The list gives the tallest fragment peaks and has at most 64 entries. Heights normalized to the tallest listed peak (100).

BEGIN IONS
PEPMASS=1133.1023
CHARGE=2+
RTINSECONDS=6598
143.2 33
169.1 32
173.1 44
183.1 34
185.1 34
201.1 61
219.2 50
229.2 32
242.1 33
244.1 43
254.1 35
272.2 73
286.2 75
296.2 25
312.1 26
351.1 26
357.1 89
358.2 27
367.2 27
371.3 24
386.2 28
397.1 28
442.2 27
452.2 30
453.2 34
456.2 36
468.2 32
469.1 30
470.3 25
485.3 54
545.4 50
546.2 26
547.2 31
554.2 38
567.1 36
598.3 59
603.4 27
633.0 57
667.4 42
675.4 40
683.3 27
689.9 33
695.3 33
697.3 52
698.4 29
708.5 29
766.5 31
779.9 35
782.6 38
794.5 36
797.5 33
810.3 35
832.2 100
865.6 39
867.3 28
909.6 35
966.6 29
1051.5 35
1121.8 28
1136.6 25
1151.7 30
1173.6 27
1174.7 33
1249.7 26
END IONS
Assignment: AGIDQLVVSEHDILDGIALSIS (confidence 90%)
Monoisotopic mass: 2264.1900 Da
Precursor error: +0.0 ppm
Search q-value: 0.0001
Source protein: Exopolyphosphatase 2 (MSMEG_5413, A0R3B6)
Residues: 295-316
Taxon: Mycolicibacterium smegmatis
Neutral mass: 2264.190 Da
Order taken from the database: A1-I3, V8-G16, I17-S20, I21-S22
Annotation: [(219.2, "y2"), (242.1, "b3"), (357.1, "b4"), (358.2, "b4 M+1"), (468.2, "b5-NH3"), (485.3, "b5"), (598.3, "b6"), (603.4, "y6"), (697.3, "b7"), (698.4, "b7 M+1")]

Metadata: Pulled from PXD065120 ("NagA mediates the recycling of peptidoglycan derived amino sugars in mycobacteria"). Taxon: Mycolicibacterium smegmatis. For digestion, trypsin was used. Which instrument? Orbitrap Fusion. Low-resolution MS/MS; allow 0.5 m/z on fragment masses.